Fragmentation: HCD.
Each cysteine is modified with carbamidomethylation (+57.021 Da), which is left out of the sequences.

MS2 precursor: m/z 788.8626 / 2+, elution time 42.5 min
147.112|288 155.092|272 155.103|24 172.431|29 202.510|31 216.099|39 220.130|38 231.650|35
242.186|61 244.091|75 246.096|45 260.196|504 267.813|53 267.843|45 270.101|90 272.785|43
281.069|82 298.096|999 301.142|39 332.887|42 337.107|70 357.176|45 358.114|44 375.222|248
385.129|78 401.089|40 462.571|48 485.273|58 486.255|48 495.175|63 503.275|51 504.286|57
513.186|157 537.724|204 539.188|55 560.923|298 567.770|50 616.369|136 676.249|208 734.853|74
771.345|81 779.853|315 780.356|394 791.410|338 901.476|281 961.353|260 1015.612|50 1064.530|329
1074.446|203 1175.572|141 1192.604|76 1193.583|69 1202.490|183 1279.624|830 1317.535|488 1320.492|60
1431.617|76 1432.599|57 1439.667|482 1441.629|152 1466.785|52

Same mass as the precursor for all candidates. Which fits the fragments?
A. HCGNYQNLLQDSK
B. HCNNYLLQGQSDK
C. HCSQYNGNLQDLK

Best fit: C
Number of matched b and y ions: 4 for A, 4 for B and 19 for C.

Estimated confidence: near certain
Annotated peaks:
y1	147.112
y2	260.196
y3	375.222
y4	503.275
y5	616.369
y8	901.476
y9	1064.530
y10	1192.604
y11	1279.624
y12	1439.667
b2	298.096
b3	385.129
b4	513.186
b5	676.249
b8	961.353
b9	1074.446
b9(2+)	537.724
b10	1202.490
b11	1317.535
y2-H2O	242.186
y4-H2O	485.273
y4-NH3	486.255
y10-NH3	1175.572
b4-H2O	495.175
a2	270.101
parent-H2O(2+)	779.853
parent-NH3(2+)	780.356
int SQ	216.099
int QD	244.091
int LQD	357.176
int CSQY	539.188